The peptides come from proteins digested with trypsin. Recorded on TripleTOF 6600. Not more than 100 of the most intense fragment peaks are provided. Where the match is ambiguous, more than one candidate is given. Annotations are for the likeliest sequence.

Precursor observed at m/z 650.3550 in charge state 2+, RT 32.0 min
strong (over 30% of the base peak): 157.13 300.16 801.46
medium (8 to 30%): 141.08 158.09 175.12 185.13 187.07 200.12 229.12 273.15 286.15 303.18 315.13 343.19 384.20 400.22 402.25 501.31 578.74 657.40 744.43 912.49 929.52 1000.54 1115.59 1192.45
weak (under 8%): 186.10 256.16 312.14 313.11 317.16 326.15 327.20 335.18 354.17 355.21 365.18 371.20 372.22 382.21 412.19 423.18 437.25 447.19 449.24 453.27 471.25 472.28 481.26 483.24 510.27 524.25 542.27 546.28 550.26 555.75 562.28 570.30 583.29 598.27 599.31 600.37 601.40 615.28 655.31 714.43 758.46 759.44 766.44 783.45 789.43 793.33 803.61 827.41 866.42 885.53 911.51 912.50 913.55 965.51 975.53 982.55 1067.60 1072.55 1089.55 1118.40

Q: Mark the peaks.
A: y1 +R 175.12 | y3 +AG 303.18 | y4 +V 402.25 | y5 +V 501.31 | y7 +GV 657.40 | y8 +S 744.43 | y9 +G 801.46 | y10 +Q 929.52 | y11 +A 1000.54 | y12 +D 1115.59 | b2 +AL 185.13 | b3 +D 300.16 | y1-NH3 158.09 | y3-NH3 286.15 | y9-H2O 783.45 | y10-H2O 911.51 | y10-NH3 912.49 | y11-H2O 982.55 | a2 157.13 | int DA 187.07 | int LD 229.12 | int VVAG 327.20

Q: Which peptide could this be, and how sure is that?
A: ALDAQGSGVVVAGR
Reliability: 0.99